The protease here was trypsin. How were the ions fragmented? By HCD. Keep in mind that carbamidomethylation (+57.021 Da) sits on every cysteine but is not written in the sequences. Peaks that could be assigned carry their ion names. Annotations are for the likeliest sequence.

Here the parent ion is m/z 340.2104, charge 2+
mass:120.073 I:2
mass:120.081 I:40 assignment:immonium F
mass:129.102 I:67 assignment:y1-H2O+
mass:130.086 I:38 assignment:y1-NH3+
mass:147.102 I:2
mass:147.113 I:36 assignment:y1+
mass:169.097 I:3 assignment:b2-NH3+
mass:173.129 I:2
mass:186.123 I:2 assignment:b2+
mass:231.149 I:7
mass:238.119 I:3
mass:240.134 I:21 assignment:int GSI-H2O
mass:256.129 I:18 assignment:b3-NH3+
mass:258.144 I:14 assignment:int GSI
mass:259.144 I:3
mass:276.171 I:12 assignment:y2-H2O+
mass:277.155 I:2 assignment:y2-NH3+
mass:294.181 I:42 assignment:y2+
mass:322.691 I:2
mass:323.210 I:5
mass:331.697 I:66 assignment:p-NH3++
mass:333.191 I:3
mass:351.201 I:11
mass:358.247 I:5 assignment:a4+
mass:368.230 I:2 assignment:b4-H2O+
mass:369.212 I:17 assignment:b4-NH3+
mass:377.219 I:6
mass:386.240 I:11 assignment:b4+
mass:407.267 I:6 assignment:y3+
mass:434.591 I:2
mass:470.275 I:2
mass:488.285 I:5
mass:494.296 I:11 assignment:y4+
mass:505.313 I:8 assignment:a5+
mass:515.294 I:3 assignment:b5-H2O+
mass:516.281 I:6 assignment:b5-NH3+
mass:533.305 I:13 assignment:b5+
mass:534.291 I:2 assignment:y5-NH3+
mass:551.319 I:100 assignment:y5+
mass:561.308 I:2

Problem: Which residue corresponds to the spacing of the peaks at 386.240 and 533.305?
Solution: Spacing 147.065 -> phenylalanine (F), residue mass 147.068.

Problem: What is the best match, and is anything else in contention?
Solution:
#1 KGSIFK | very strong, 99%

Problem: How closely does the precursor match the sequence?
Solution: The m/z calculates to 340.2105, so the error is -0.3 ppm.

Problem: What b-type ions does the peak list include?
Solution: b2, b4 and b5.

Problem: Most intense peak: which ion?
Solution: m/z 551.319 corresponds to y5+, i.e. the last 5 residues (GSIFK), charge 1+.